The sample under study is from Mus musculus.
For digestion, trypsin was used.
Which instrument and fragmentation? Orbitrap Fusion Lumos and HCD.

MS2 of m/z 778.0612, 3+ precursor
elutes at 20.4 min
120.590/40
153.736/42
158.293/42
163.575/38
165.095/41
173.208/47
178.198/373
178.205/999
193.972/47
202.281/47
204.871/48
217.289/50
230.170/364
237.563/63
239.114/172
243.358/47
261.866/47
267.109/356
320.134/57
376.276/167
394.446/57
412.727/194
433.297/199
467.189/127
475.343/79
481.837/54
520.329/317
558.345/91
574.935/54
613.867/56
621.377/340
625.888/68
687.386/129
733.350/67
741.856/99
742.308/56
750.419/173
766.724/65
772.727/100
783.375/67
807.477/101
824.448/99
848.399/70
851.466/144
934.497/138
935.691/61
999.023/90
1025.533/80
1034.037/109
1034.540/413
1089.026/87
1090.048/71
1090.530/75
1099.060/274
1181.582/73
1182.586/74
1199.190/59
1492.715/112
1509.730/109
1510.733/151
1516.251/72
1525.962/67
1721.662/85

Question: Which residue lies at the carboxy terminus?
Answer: Lysine [K].

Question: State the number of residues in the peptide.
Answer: Peptide length = 17 residues.

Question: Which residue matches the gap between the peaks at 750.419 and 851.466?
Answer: Here the gap is 101.047, a match for threonine (T) with its residue mass of 101.048.

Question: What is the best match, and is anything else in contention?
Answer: HEAEK(tmt)PETSENTETSGK(tmt) (99%)

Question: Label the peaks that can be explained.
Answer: 230.17 is whole tag; 267.11 is b2+; 621.38 is y4+; 520.33 is y3+; 433.30 is y2+; 412.73 is b5++; 750.42 is y5+; 239.11 is a2+; 376.28 is y1+; 851.47 is y6+; 687.39 is internal EAEK(tmt); 467.19 is b4+; 824.45 is b5+; 558.35 is internal AEK(tmt); 1182.59 is y9+ M+1; 1181.58 is y9+; 783.38 is b12-NH3++; 320.13 is b3-H2O+

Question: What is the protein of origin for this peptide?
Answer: LIM domain and actin-binding protein 1 (Lima1, Q9ERG0), residues 170 to 186.

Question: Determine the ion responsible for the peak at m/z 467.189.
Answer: You are looking at b4+ at m/z 467.189, which corresponds to the first 4 residues (HEAE), charge 1+.

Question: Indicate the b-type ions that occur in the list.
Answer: b2, b4 and b5.